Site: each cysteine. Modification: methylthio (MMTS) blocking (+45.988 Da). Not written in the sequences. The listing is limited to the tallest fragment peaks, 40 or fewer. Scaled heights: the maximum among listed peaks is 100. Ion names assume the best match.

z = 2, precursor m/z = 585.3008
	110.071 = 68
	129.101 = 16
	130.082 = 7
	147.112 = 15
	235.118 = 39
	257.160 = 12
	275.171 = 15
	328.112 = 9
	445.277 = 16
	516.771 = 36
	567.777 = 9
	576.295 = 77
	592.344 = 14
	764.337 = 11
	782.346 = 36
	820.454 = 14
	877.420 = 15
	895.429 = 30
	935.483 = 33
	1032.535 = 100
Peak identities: 147.112 (y1 +K), 275.171 (y2 +Q), 445.277 (y4 +GL), 592.344 (y5 +F), 820.454 (y7 +DI), 935.483 (y8 +D), 1032.535 (y9 +P), 516.771 (y9 2+), 235.118 (b2 +HP), 782.346 (b7), 895.429 (b8 +L), 129.101 (y1-H2O), 257.160 (y2-H2O), 764.337 (b7-H2O), 877.420 (b8-H2O), 576.295 (precursor-H2O 2+), 328.112 (internal PDD), 110.071 (immonium H)
Putative peptide: HPDDIFGLQK
Confidence: 0.99
Modified residues: none
Molecular formula: C53H80N14O16
Calculated mass: 1168.5877 Da
Error: -0.5 ppm
Intensity explained: 97%
Bond coverage: 8 of 9
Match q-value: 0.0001
Stretches of unproven order: D4-I5

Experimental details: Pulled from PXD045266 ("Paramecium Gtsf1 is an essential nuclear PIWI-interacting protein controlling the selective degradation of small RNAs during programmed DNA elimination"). Material from Paramecium triaurelia was analysed. The sample: strain: 51; material: whole cells; time: about 1.5 h before onset of autogamy; extract: anti-FLAG immunoprecipitation. The protease here was trypsin. Note that the instrument was LTQ Orbitrap Elite.